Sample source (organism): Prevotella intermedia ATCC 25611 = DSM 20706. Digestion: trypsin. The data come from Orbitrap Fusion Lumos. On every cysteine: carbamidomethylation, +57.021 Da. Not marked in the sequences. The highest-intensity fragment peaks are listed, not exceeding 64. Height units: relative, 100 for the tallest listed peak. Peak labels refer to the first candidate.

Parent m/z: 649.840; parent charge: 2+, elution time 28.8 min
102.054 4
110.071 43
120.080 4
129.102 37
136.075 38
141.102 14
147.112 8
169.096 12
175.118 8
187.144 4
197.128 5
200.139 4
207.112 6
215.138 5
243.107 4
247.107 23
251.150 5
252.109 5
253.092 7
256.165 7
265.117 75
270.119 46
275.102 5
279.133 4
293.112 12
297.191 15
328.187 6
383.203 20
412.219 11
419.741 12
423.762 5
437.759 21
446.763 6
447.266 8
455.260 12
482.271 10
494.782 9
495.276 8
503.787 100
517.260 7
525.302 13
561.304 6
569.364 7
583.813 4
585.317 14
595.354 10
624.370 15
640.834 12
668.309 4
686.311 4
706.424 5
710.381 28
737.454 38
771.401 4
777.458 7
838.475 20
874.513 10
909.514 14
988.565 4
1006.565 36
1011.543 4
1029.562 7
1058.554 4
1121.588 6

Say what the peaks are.
270.119  y2
383.203  y3
482.271  y4
595.354  y5
710.381  y6
838.475  y7
419.741  y7++
909.514  y8
455.260  y8++
1006.565  y9
503.787  y9++
585.317  y10++
293.112  b2
1029.562  b9
583.813  b10++
252.109  y2-H2O
253.092  y2-NH3
494.782  y9-H2O++
495.276  y9-NH3++
275.102  b2-H2O
686.311  b6-H2O
1011.543  b9-H2O
102.054  a1
265.117  a2
640.834  parent-H2O++
141.102  internal PA-CO
169.096  internal PA
200.139  internal AK
251.150  internal LH
297.191  internal PAK
328.187  internal DIV
412.219  internal PAKD
525.302  internal PAKDI
624.370  internal PAKDIV
110.071  imm. H
136.075  imm. Y

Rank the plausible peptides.
EYPAKDIVLHN, secure